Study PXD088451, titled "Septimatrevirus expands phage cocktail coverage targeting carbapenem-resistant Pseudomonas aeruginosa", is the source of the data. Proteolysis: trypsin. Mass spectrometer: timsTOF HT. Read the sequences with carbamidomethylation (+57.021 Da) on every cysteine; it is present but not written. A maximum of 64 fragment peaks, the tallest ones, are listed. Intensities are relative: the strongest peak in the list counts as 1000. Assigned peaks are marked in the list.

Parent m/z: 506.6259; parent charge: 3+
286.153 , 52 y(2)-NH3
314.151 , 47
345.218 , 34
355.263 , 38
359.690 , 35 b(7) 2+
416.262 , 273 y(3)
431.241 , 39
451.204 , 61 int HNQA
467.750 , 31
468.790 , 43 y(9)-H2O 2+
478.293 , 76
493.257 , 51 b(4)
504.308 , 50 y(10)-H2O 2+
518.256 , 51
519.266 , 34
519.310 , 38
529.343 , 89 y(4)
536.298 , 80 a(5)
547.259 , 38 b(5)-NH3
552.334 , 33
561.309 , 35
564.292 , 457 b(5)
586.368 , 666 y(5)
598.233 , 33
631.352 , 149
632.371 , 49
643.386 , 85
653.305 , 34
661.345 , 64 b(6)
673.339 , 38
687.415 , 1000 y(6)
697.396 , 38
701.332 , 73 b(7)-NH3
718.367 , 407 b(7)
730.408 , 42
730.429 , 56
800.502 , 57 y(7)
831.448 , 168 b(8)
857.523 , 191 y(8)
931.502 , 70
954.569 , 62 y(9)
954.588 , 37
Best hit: LHNQAPGITGLIQR [99%]
PTMs: none
Formula: C66H112N22O19
Theoretical neutral mass: 1516.8474 Da
Mass error: +5.6 ppm
Intensity explained: 78%
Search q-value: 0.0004
Measured neutral mass: 1516.856 Da
Termini: one end was not made by the enzyme